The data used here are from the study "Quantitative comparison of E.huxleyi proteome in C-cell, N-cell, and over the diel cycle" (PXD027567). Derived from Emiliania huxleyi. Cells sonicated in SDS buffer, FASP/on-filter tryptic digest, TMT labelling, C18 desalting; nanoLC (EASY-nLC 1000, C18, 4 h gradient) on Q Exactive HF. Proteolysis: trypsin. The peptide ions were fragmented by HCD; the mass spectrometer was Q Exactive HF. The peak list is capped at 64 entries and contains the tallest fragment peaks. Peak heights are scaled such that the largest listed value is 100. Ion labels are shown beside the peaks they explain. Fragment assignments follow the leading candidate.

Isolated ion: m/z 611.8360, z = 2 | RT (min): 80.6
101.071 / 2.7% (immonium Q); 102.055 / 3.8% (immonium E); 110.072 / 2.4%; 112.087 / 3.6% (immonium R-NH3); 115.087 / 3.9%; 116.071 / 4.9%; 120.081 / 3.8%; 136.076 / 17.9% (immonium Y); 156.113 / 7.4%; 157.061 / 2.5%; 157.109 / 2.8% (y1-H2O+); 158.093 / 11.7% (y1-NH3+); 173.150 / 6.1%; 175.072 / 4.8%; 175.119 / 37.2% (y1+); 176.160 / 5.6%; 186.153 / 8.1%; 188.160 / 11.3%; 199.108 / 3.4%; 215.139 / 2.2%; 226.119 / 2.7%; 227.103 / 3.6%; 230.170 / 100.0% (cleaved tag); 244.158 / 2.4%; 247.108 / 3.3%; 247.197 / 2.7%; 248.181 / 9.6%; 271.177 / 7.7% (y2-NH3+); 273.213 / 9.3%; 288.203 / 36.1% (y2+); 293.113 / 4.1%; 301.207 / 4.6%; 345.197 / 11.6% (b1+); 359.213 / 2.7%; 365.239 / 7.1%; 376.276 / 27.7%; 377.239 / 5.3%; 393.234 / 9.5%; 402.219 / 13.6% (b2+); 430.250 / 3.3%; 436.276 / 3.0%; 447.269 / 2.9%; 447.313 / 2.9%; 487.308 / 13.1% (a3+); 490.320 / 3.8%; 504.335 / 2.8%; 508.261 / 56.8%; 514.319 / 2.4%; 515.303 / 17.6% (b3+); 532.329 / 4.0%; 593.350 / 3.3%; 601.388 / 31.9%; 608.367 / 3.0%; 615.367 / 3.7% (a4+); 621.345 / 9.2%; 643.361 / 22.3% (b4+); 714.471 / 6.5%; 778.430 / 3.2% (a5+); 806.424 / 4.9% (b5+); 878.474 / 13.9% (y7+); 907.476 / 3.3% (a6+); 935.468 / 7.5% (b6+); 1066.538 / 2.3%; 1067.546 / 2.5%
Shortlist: {"(tmt)-DGIQYELR": "99%"}
Monoisotopic mass: 1221.6556 Da
Share of listed intensity explained: 53%
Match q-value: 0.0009
Observed mass: 1221.657 Da
Stretches of unproven order: none